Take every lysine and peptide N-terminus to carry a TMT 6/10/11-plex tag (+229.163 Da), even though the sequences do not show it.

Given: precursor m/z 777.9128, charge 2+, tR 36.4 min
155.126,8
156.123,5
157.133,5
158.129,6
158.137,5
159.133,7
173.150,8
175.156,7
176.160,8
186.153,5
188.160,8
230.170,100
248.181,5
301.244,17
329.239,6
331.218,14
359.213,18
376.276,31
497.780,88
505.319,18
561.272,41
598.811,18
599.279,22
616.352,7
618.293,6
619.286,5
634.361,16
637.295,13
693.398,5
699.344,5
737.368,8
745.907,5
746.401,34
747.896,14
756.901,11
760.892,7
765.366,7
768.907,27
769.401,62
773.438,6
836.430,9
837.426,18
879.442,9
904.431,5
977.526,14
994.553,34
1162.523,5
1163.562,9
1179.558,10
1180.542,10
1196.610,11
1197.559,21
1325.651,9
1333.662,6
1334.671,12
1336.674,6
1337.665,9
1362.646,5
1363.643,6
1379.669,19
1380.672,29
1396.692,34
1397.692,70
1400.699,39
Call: ESDGFREEK (0.99)
Modified residues: only the fixed ones
Calculated mass: 1553.8091 Da
Precursor error: +1.2 ppm
Cleavages seen: 7 of 8
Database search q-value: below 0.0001
Source protein: Bcl-2-associated transcription factor 1 (BCLAF1, Q9NYF8)
Protein positions: 449-457
Observed mass: 1553.811 Da
Order not shown by the fragments: S2-D3
Fragment annotation: y1 (376.276) | y2 (505.319) | y3 (634.361) | y6 (994.553) | y6++ (497.780) | y8 (1196.610) | y8++ (598.811) | b1 (359.213) | b3 (561.272) | b4 (618.293) | b5 (765.366) | b8 (1179.558) | y3-H2O (616.352) | y4-NH3 (773.438) | y6-NH3 (977.526) | b6-NH3 (904.431) | b8-NH3 (1162.523) | a1 (331.218) | a5 (737.368) | prec-H2O++ (768.907) | prec-NH3++ (769.401) | tag ion (230.170)

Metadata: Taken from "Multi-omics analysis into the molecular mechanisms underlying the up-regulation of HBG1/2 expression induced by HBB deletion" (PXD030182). The analysed material came from Homo sapiens. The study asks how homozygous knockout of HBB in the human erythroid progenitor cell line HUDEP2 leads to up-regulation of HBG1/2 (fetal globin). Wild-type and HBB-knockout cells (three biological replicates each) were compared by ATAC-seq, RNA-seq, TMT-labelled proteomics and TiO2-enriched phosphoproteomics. Sample conditions: strain: HUDEP2; material: cells; mixed conditions: wild type and HBB knockout. Digestion was done with trypsin. The spectra come from LTQ Orbitrap, and fragmentation was by HCD.